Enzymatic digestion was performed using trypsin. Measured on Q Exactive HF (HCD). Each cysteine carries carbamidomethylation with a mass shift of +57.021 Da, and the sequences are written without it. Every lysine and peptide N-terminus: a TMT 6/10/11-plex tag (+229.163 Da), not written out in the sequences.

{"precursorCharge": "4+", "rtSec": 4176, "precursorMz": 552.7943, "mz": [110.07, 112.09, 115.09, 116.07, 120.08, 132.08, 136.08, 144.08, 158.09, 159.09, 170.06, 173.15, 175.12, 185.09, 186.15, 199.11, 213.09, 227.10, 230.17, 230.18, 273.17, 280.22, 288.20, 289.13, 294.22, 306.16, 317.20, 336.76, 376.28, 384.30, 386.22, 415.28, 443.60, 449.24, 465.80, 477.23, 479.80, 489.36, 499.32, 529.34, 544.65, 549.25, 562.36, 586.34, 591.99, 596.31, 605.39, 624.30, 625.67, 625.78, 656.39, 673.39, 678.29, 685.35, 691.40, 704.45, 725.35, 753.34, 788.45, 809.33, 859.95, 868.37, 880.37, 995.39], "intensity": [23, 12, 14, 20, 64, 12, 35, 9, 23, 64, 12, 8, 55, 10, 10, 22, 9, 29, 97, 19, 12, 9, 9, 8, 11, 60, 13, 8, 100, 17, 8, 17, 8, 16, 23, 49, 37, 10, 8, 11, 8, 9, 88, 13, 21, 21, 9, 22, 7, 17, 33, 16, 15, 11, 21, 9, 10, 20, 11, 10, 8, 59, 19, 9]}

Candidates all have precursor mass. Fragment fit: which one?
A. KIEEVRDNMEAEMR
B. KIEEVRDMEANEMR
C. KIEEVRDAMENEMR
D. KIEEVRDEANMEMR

Best fit: C
b and y ions matched to peaks: 11 for A, 12 for B, 14 for C and 11 for D.

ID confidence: 0.99
Explained peaks: 112.09 immonium R-NH3 | 158.09 y1-NH3 | 175.12 y1 | 230.17 intact tag | 289.13 y2-NH3 | 294.22 b1++ | 306.16 y2 | 415.28 b3++ | 443.60 b7+++ | 479.80 b4++ | 529.34 b5++ | 549.25 y4 | 591.99 b11+++ | 625.78 y10++ | 656.39 b7-NH3++ | 678.29 y5 | 809.33 y6 | 880.37 y7 | 995.39 y8
Probable second peptide in the scan: SCFEDPEWK (3+, m/z 552.61): 376.28 y1 | 477.23 b2 | 562.36 y2 | 624.30 b3 | 691.40 y3 | 753.34 b4 | 788.45 y4 | 868.37 b5